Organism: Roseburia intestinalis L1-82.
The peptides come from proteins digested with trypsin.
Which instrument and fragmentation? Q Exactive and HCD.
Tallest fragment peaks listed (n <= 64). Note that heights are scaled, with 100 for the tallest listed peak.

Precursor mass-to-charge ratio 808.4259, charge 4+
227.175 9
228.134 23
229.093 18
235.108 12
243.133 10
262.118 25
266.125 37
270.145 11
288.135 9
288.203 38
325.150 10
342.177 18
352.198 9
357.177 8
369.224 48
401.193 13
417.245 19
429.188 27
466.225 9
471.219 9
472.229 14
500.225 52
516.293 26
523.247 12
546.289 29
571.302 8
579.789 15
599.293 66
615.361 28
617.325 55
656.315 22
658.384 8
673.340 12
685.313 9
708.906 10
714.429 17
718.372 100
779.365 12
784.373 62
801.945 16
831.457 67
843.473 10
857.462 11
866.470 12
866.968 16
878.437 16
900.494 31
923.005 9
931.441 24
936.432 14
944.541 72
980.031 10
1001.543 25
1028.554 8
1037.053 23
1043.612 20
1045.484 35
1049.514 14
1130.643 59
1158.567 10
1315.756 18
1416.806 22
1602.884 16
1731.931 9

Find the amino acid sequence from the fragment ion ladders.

The precursor's neutral mass is 3229.674 Da, given m/z 808.4259 and charge 4+.

y series, C-terminal residue first, counted from water plus a proton (19.018):
y2 288.203: +269.185 = a gap, perhaps L/I + R
y3 417.245: +129.042 = E
y4 546.289: +129.044 = E
y5 617.325: +71.036 = A
y6 718.372: +101.047 = T
y7 831.457: +113.085 = L/I
y8 944.541: +113.084 = L/I
y9 1043.612: +99.071 = V
y10 1130.643: +87.031 = S
y11 1315.756: +185.113 = K(+57.02)
y12 1416.806: +101.050 = T
y13 1602.884: +186.078 = W
y14 1731.931: +129.047 = E
MH+ minus the last y ion: 1498.75 = residues left unassigned

b ions: N-terminus first, starting mass one proton (1.007):
b ion 266.125: +265.118 = a gap, perhaps H + Q
b ion 429.188: +163.063 = Y
b ion 500.225: +71.037 = A
b ion 599.293: +99.068 = V
b ion 656.315: +57.022 = G
b ion 784.373: +128.058 = Q
b ion 931.441: +147.068 = F
b ion 1045.484: +114.043 = N
b ion 1158.567: +113.083 = L/I

Across the two ladders, b 1158.567 to the complement of y 1731.931: 341.19 = residues left unassigned

Result: [265.118 Da]YAVGQFNL[341.19 Da]EWTK(cam)SVLLTAEE[269.185 Da], incomplete where a mass is shown. Any L could be I.

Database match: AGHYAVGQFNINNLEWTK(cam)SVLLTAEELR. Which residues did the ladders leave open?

The gap of 265.118 is AGH, calculated 265.117.
The gap of 341.19 is NNL, calculated 341.170.
The gap of 269.185 is LR, calculated 269.185.
Whole peptide: calculated 3229.652 Da, measured 3229.674.

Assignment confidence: probable
Annotation: 718.372: y6, 944.541: y8, 831.457: y7, 599.293: b6, 784.373: b8, 1130.643: y10, 617.325: y5, 500.225: b5, 288.203: y2, 266.125: b3, 1045.484: b10, 546.289: y4, 429.188: b4, 262.118: int(FN), 931.441: b9, 228.134: int(NI), 1037.053: y17^2+, 1416.806: y12, 656.315: b7, 1043.612: y9, 417.245: y3, 1315.756: y11, 229.093: int(NN), 342.177: int(NIN), 801.945: y13^2+, 866.968: y14^2+ 13C, 1602.884: y13, 579.789: b11^2+, 472.229: a5, 401.193: a4, 523.247: b10^2+, 235.108: int(YA), 866.470: y14^2+, 857.462: y14-18^2+, 1158.567: b11, 243.133: int(LE), 708.906: y12^2+, 980.031: y16^2+, 288.135: int(WT), 1731.931: y14, 685.313: b13-17^2+, 923.005: y15^2+, 466.225: b9^2+, 471.219: int(NNLE), 227.175: int(LL), 658.384: y11^2+, 571.302: a6, 357.177: int(NLE)